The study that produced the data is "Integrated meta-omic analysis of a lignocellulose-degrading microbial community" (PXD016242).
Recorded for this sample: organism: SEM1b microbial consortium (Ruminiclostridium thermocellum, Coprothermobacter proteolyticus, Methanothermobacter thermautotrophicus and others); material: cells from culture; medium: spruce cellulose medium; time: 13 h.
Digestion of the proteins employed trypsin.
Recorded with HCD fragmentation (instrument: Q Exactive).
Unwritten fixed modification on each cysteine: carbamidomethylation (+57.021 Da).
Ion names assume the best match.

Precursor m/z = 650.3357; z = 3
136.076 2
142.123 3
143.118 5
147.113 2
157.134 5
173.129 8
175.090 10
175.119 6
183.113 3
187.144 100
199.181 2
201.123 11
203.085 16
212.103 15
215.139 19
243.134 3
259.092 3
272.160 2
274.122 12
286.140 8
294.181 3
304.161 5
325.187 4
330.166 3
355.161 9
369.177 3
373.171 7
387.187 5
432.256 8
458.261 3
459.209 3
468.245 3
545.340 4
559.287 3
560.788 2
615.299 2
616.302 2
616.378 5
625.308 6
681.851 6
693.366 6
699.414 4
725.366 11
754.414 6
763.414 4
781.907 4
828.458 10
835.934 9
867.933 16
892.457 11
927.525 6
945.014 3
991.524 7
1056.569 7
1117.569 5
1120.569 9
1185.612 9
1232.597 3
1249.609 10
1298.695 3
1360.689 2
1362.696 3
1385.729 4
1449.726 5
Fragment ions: 173.129 = internal-IS-CO, 175.119 = y1, 183.113 = internal-IS-H2O, 187.144 = a2, 201.123 = internal-IS, 215.139 = b2, 243.134 = internal-LE, 259.092 = internal-EE, 272.160 = b3, 286.140 = internal-LGD, 304.161 = y2, 330.166 = internal-SLE, 369.177 = b4-H2O, 373.171 = internal-GDIS, 387.187 = b4, 432.256 = y3, 459.209 = internal-SLEE, 545.340 = y4, 560.788 = y9²⁺, 616.302 = y10-H2O²⁺, 616.378 = y5, 625.308 = y10²⁺, 681.851 = y11²⁺, 693.366 = y12-CH4SO²⁺, 699.414 = y6-CH4SO, 725.366 = y12²⁺, 763.414 = y6, 781.907 = y13²⁺, 828.458 = y7-CH4SO, 835.934 = y15-CH4SO²⁺, 867.933 = y15²⁺, 892.457 = y7, 927.525 = y8-CH4SO, 991.524 = y8, 1056.569 = y9-CH4SO, 1120.569 = y9, 1185.612 = y10-CH4SO, 1249.609 = y10, 1298.695 = y11-CH4SO, 1362.696 = y11, 1385.729 = y12-CH4SO, 1449.726 = y12
First choice: TLGDISLEEVEM(ox)ALKER 0.99
Chemical formula: C82H141N21O31S | From protein: Pyruvate:ferredoxin oxidoreductase and related 2-oxoacid:ferredoxin oxidoreductases, gamma subunit (porG, B5Y9E1) | Location: 139-155 | Species: Coprothermobacter proteolyticus